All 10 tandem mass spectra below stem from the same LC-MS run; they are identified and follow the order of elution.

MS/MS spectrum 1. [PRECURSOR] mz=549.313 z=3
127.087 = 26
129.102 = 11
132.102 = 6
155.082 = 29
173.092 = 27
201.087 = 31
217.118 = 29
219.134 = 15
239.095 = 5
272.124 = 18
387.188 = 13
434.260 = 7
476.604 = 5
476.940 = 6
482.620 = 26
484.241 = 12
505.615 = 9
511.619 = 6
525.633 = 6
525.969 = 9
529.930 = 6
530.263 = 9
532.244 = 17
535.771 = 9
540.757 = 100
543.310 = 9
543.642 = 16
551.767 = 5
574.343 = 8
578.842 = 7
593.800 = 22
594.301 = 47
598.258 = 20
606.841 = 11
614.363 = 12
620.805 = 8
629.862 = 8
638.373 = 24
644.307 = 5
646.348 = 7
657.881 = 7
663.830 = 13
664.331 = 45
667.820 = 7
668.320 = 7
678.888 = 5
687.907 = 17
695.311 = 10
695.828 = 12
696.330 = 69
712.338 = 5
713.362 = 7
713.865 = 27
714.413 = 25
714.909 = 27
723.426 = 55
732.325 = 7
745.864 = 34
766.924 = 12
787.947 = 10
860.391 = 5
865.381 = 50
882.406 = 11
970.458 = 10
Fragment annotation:
132.10	y1 +L
219.13	y2 +S
434.26	y4 +SK
574.34	y10 2+
638.37	y11 2+ +Q
687.91	y12 2+ +V
723.43	y13 2+ +A
482.62	y13 3+
787.95	y14 2+ +E
525.63	y14 3+
201.09	b2 +AE
272.12	b3 +A
606.84	b11 2+
629.86	y11-NH3 2+
714.91	y13-NH3 2+
173.09	a2
543.31	prec-H2O 3+
543.64	prec-NH3 3+
525.97	y14 3+ isotope
Proposed peptide: AEAVQKSRKVDSKSL
Match probability: 99%
Modifications: none
Theoretical neutral mass: 1644.9159 Da

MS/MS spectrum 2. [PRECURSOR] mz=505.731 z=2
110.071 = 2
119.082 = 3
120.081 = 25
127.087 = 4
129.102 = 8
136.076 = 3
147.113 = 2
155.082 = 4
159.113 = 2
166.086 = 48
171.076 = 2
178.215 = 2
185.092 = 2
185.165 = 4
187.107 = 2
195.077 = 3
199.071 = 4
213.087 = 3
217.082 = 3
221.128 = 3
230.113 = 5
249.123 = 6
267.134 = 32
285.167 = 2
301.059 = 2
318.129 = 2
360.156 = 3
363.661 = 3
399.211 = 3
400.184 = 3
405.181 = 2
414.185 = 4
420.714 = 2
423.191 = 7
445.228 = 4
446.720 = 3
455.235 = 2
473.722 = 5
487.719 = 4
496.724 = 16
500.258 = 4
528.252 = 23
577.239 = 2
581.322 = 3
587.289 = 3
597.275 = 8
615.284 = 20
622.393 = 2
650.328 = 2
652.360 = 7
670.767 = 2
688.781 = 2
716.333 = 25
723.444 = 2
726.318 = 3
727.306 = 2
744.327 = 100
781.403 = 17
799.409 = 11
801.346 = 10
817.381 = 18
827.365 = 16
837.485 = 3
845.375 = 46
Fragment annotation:
166.09	y1 +F
267.13	y2 +T
285.17	b2 +RQ
399.21	b4 +GG
528.25	b5 +E
615.28	b6 +S
744.33	b7 +E
845.38	b8 +T
423.19	b8 2+
249.12	y2-H2O
597.28	b6-H2O
726.32	b7-H2O
727.31	b7-NH3
363.66	b7-H2O 2+
827.37	b8-H2O
414.19	b8-H2O 2+
500.26	a5
587.29	a6
716.33	a7
817.38	a8
496.72	prec-H2O 2+
199.07	ES-H2O internal
217.08	ES internal
318.13	SET internal
120.08	imm(F)
Proposed peptide: RQGGESETF
Match probability: 99%
Modifications: none
Theoretical neutral mass: 1009.4465 Da

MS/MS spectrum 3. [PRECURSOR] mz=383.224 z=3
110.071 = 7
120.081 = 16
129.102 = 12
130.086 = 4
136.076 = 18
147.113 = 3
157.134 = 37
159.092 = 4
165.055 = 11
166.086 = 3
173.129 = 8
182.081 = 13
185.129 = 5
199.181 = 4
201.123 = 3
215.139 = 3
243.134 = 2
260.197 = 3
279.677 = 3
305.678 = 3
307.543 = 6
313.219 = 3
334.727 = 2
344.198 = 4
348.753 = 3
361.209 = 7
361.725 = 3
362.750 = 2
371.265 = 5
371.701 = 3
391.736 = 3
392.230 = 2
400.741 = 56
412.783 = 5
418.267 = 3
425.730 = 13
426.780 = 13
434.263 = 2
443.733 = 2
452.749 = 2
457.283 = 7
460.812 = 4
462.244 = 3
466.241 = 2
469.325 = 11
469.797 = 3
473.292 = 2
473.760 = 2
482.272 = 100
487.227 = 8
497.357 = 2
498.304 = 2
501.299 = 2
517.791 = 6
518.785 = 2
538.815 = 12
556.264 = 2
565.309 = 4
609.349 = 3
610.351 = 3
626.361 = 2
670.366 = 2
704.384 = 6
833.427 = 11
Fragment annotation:
182.08	y1 +Y
466.24	y3 +QR
565.31	y4 +V
361.21	y5 2+ +R
425.73	y6 2+ +E
482.27	y7 2+ +I
538.82	y8 2+ +I
185.13	b2 +AI
704.38	y5-NH3
833.43	y6-NH3
473.76	y7-NH3 2+
157.13	a2
215.14	IE-CO internal
243.13	IE internal
498.30	IERV internal
136.08	imm(Y)
Proposed peptide: AIIERVQRY
Match probability: 99%
Modifications: none
Theoretical neutral mass: 1146.6509 Da

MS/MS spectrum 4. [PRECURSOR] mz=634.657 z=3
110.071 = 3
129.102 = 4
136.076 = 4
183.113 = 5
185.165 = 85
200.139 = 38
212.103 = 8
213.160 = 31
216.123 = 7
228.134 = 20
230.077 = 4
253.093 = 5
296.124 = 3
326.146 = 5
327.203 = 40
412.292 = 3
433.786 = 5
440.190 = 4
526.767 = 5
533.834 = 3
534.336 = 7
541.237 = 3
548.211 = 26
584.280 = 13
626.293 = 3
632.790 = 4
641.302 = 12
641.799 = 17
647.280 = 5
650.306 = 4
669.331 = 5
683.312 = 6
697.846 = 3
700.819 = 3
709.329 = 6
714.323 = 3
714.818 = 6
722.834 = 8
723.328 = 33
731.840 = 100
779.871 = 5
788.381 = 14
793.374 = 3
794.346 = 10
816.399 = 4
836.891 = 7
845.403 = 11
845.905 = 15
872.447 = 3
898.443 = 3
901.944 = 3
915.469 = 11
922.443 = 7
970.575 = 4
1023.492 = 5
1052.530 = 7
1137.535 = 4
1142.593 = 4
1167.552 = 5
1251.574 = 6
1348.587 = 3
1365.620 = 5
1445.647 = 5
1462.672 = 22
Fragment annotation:
296.12	y2 +NY
548.21	y4 +HD
647.28	y5 +V
794.35	y6 +F
922.44	y7 +K
1023.49	y8 +T
1137.54	y9 +N
1251.57	y10 +N
626.29	y10 2+
1365.62	y11 +N
683.31	y11 2+
1462.67	y12 +P
731.84	y12 2+
788.38	y13 2+ +L
845.40	y14 2+ +N
901.94	y15 2+ +I
213.16	b2 +VI
327.20	b3 +N
1348.59	y11-NH3
1445.65	y12-NH3
722.83	y12-H2O 2+
723.33	y12-NH3 2+
779.87	y13-NH3 2+
836.89	y14-NH3 2+
185.17	a2
200.14	IN-CO internal
212.10	PN internal
228.13	IN internal
230.08	DN internal
253.09	HD internal
326.15	PNN internal
440.19	PNNN internal
541.24	PNNNT internal
669.33	PNNNTK internal
110.07	imm(H)
136.08	imm(Y)
845.91	y14 2+ isotope
Proposed peptide: VINLPNNNTKFVHDNY
Match probability: 99%
Modifications: none
Theoretical neutral mass: 1900.9432 Da

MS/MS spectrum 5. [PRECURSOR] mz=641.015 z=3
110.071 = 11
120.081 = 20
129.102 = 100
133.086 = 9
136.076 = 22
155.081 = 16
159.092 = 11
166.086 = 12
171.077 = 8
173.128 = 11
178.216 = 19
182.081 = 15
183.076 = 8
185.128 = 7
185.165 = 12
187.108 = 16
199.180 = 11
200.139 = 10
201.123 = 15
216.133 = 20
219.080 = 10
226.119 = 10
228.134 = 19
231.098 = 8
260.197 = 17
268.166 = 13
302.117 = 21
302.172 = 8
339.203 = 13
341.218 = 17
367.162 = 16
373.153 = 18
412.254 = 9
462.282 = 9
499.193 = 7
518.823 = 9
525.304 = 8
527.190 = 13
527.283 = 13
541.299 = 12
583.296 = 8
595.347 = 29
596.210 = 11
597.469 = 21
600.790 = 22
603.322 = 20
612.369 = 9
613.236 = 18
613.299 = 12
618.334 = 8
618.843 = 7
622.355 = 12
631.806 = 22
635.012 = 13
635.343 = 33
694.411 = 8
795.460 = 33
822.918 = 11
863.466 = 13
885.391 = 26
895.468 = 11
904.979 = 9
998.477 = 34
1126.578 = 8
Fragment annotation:
260.20	y2 +KL
595.35	y5 +TFS
694.41	y6 +V
795.46	y7 +T
462.28	y8 2+ +K
518.82	y9 2+ +L
183.08	b2 +[Gln->pyro-Glu]-QA
885.39	b8
998.48	b9 +L
1126.58	b10 +K
895.47	b16 2+
367.16	b4-H2O
155.08	a2
635.01	prec-H2O 3+
635.34	prec-NH3 3+
302.17	TVT internal
120.08	imm(F)
Proposed peptide: [Gln->pyro-Glu]-QATTENKELKTVTFSKL
Match probability: 99%
Modifications: cyclisation to pyroglutamate on the N-terminus
Theoretical neutral mass: 1920.0204 Da

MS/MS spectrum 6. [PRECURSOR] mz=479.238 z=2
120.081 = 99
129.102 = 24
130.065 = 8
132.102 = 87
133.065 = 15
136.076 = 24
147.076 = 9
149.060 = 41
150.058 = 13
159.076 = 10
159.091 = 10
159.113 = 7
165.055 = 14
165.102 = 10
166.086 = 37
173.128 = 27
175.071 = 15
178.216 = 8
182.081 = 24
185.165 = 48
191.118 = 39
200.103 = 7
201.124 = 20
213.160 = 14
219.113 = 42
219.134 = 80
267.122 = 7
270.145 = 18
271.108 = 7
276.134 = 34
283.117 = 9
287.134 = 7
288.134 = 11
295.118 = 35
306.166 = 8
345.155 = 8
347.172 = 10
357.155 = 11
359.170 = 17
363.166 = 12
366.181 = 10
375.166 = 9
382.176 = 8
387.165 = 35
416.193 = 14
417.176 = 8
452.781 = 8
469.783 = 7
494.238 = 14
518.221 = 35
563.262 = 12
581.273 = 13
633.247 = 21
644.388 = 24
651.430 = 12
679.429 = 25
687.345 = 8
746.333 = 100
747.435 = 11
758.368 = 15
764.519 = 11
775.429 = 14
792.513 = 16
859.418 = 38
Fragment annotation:
132.10	y1 +L
219.13	y2 +S
306.17	y3 +S
219.11	b2 +FA
366.18	b3 +F
494.24	b4 +Q
581.27	b5 +S
201.12	y2-H2O
563.26	b5-H2O
191.12	a2
287.13	QSA internal
345.16	FQS-H2O internal
347.17	AFQ internal
363.17	FQS internal
120.08	imm(F)
Proposed peptide: FAFQSASSL
Match probability: 99%
Modifications: none
Theoretical neutral mass: 956.4603 Da

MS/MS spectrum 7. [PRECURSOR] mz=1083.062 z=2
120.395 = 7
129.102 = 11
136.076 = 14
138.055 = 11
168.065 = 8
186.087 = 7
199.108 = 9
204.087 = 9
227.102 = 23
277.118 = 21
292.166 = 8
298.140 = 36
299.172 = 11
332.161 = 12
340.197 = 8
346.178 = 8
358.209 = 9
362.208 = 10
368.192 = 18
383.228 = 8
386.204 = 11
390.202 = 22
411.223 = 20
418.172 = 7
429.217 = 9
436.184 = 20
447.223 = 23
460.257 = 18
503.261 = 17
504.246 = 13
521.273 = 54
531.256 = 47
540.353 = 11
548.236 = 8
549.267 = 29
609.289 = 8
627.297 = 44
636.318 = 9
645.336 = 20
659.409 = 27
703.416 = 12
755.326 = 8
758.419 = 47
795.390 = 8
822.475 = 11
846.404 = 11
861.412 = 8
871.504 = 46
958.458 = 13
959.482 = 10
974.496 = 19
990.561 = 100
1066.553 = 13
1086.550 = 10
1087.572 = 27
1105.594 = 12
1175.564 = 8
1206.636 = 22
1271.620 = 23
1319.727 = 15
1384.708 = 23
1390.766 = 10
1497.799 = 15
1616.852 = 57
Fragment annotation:
659.41	y6
822.48	y7 +Y
990.56	y9 +PA
1105.59	y10 +D
1206.64	y11 +T
1319.73	y12 +I
1390.77	y13 +A
1616.85	y15 +PE
386.20	b5
549.27	b6 +Y
846.40	b9 +PEA
959.48	b10 +I
1175.56	b12 +TD
1087.57	y10-H2O
368.19	b5-H2O
531.26	b6-H2O
358.21	a5
521.27	a6
298.14	PEA internal
299.17	GQI internal
332.16	PAY internal
411.22	PEAI internal
460.26	PAYK internal
627.30	PEAITD internal
645.34	PAYKGQ internal
136.08	imm(Y)
Proposed peptide: TGLGGYPEAITDPAYKGQILT
Match probability: 90%
Modifications: none
Theoretical neutral mass: 2164.1052 Da

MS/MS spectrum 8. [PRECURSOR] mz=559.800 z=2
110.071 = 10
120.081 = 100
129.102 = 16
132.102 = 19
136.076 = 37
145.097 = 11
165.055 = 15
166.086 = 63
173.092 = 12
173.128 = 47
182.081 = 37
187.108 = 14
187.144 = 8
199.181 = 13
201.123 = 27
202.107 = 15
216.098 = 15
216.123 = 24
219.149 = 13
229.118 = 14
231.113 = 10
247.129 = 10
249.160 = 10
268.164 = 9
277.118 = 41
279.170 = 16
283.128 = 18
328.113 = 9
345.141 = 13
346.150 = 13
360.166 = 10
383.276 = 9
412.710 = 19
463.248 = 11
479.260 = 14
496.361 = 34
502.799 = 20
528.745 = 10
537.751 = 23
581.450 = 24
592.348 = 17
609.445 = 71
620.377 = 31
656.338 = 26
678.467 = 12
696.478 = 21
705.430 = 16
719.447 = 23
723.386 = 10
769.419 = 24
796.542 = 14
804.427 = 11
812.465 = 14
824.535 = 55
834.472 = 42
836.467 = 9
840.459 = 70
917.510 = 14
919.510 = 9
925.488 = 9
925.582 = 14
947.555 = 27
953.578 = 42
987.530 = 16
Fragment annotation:
182.08	y1 +Y
283.13	y2 +T
479.26	b4
592.35	b5 +I
705.43	b6 +L
836.47	b7 +M
919.51	b8-H2O
199.18	a2
110.07	imm(H)
136.08	imm(Y)
Proposed peptide: LLHDILMTY
Match probability: 90%
Modifications: none
Theoretical neutral mass: 1117.5842 Da

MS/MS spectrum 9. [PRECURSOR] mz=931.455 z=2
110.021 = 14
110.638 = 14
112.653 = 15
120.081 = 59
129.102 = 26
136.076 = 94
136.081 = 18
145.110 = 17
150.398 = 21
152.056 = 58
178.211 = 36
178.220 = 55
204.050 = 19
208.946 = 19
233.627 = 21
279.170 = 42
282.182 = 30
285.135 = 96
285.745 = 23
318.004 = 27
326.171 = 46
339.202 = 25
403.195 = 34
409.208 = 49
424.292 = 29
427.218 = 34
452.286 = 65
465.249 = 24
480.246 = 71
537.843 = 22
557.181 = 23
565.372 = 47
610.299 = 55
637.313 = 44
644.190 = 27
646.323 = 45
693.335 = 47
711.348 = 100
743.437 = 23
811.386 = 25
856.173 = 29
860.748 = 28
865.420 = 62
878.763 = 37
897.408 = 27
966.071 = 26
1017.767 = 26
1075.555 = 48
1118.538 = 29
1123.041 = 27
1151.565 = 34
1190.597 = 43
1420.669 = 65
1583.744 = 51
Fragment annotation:
279.17	y2 +LF
1151.57	y10
285.14	b2 +FH
610.30	b5 +PEV
711.35	b6 +T
865.42	b8 +PG
1075.56	b10 +PI
1190.60	b11 +D
646.32	b12 2+ +T
1420.67	b13 +E
1583.74	b14 +Y
693.34	b6-H2O
637.31	b12-H2O 2+
326.17	PEV internal
427.22	PEVT internal
480.25	PGPID internal
120.08	imm(F)
136.08	imm(Y)
Proposed peptide: FHPEVTPGPIDTEYLF
Match probability: 99%
Modifications: none
Theoretical neutral mass: 1860.8934 Da

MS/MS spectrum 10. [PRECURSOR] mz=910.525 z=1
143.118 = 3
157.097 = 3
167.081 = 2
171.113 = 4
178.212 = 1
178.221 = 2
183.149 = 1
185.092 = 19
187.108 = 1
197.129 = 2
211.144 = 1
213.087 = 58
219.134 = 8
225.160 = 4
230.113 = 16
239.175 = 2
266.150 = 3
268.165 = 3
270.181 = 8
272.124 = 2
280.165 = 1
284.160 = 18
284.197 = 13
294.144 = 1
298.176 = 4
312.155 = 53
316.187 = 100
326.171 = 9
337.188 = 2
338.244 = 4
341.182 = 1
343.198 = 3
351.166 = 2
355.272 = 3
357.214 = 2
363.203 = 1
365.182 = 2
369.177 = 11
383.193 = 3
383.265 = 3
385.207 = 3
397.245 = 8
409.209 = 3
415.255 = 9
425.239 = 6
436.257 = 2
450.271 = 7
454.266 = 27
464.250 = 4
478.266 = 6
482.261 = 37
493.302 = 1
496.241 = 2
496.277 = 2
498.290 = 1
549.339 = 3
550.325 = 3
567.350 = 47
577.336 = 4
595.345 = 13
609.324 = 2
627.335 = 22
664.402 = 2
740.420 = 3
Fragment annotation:
219.13	y2 +SL
316.19	y3 +P
415.26	y4 +V
627.34	y6 +PD
740.42	y7 +L
171.11	b2 +GL
284.20	b3 +L
496.28	b5 +PD
595.35	b6 +V
298.18	y3-H2O
397.25	y4-H2O
609.32	y6-H2O
478.27	b5-H2O
577.34	b6-H2O
143.12	a2
567.35	a6
266.15	VPS-H2O internal
284.16	VPS internal
312.16	PDV internal
326.17	LPD internal
409.21	PDVP internal
425.24	LPDV internal
496.24	PDVPS internal
Proposed peptide: GLLPDVPSL
Match probability: 99%
Modifications: none
Theoretical neutral mass: 909.5171 Da

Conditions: Source species: Homo sapiens. Sample conditions: extract: HLA-I bound peptides (immunoprecipitation). Proteolytic digestion was not part of the sample preparation. Acquisition details: instrument Orbitrap Fusion Lumos, fragmentation HCD.